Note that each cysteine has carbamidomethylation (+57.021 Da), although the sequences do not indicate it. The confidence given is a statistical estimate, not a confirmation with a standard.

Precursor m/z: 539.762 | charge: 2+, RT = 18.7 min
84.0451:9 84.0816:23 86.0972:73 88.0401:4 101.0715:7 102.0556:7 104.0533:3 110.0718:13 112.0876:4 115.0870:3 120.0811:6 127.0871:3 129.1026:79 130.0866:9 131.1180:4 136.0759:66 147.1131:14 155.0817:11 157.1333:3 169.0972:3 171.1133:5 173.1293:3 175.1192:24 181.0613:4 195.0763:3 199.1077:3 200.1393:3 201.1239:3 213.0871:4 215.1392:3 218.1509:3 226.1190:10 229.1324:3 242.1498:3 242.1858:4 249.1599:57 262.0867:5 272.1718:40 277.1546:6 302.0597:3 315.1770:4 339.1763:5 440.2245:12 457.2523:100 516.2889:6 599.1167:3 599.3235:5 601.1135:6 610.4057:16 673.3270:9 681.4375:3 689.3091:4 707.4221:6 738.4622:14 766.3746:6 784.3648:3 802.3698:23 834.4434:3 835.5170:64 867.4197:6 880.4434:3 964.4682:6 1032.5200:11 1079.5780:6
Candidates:
1. YIETDPANR, probability 0.90
Modified residues: none
Molecular formula: C46H71N13O17
Calculated monoisotopic mass: 1077.5091 Da
Residues whose order the peaks leave open: Y1-I2, T4-D5, P6-N8
Fragment ions: 84.0451 (imm. E-H2O), 86.0972 (imm. L/I), 88.0401 (imm. D), 102.0556 (imm. E), 112.0876 (imm. R-NH3), 136.0759 (imm. Y), 169.0972 (int PA), 175.1192 (y1), 213.0871 (int DP), 229.1324 (y4²⁺), 249.1599 (a2), 277.1546 (b2), 440.2245 (y4-NH3), 457.2523 (y4), 673.3270 (y6), 784.3648 (y7-H2O), 802.3698 (y7)
Likely interfering peptide: LKPGAPLRPK/2 at m/z 538.85, with 147.1131 (y1), 242.1858 (b2), 610.4057 (y5), 681.4375 (y6), 738.4622 (y7), 835.5170 (y8)

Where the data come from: Organism: Ovis aries. The sample: material: primary lymphatic muscle cells (cultured); medium: DMEM high glucose with 10% fetal bovine serum; pooling: cells pooled from three sheep by leg of origin. The proteins had been digested by trypsin. The instrument was Q Exactive.